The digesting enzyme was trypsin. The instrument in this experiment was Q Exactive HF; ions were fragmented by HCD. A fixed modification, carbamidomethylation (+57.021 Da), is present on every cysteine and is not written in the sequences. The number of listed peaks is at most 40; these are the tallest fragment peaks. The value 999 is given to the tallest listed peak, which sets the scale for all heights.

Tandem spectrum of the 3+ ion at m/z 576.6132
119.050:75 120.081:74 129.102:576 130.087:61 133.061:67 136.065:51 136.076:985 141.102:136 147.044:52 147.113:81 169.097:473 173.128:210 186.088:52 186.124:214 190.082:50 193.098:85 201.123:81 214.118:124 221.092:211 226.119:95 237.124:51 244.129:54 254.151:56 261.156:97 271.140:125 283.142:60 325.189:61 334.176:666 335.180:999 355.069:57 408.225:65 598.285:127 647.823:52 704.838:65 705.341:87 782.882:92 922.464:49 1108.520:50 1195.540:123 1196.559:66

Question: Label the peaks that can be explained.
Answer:
147.113	y1 +K
261.156	y2 +N
408.225	y3 +F
922.464	y7
1108.520	y9 +AD
598.285	y10^2+ +S
647.823	y11^2+ +V
704.838	y12^2+ +N
782.882	y14^2+ +GV
221.092	b2 +YG
129.102	y1-H2O
130.087	y1-NH3
244.129	y2-NH3
193.098	a2
271.140	int. GVN
120.081	imm(F)
136.076	imm(Y)
705.341	y12^2+ isotope

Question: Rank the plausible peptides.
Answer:
1. YGVNVSADKQEEFNK: high

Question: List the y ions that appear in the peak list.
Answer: y1, y2, y3, y7, y9, y10, y11, y12 and y14.

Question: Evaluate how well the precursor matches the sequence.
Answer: The theoretical value, m/z 576.6127, yields a relative error of +0.9 ppm.

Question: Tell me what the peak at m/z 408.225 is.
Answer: m/z 408.225 is y3: the last 3 residues (FNK), charge 1+.